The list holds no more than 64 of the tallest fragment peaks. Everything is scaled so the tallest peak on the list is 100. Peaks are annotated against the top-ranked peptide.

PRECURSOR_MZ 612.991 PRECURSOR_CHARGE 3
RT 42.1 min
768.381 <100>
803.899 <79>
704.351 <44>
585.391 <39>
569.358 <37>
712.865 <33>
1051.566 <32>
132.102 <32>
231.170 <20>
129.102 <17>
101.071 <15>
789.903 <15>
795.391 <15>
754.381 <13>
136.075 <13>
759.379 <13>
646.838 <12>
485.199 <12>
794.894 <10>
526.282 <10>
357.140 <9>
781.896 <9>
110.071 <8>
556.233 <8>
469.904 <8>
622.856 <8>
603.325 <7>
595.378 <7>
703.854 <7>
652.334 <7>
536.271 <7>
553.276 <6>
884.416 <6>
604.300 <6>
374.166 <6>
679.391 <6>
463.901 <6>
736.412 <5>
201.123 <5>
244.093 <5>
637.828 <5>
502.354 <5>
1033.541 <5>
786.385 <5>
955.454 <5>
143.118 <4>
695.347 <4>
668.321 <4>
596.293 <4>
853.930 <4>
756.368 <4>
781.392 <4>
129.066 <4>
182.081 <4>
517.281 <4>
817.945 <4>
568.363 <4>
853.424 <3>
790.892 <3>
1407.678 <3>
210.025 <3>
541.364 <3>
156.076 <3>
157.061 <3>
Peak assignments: b15++ = 768.381; b16++ = 803.899; b14++ = 704.351; b10 = 1051.566; y1 = 132.102; y2 = 231.170; Q immonium = 101.071; b16-NH3++ = 795.391; b15-H2O++ = 759.379; b13++ = 646.838; internal PGSDQ = 485.199; b16-H2O++ = 794.894; b10++ = 526.282; internal PGSD = 357.140; H immonium = 110.071; internal PGSDQA = 556.233; b12++ = 603.325; b6 = 652.334; b5 = 553.276; b2 = 201.123; internal DQ = 244.093; b13-H2O++ = 637.828; b10-H2O = 1033.541; y8 = 786.385; b14-H2O++ = 695.347; y17-NH3++ = 853.930; b10-H2O++ = 517.281; b17++ = 853.424; b14 = 1407.678
Leading candidate: LSQSHVARATPGSDQAVL, confident
Modifications: none; Chemical formula: C77H129N25O27; Explained intensity: 61%; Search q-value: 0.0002; Source protein: Neurochondrin (NCDN, Q9UBB6); Organism: Homo sapiens

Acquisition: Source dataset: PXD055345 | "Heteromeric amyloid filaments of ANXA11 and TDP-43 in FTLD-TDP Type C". Sample origin: Homo sapiens. Recorded for this sample: material: prefrontal cortex, sarkosyl-insoluble filament extract; clinical group: FTLD-TDP type C; extract: sarkosyl-insoluble, chymotrypsin digest; fraction: 4. Enzyme used for proteolysis: chymotrypsin. Fragmentation was carried out by HCD, with Q Exactive Plus as the instrument.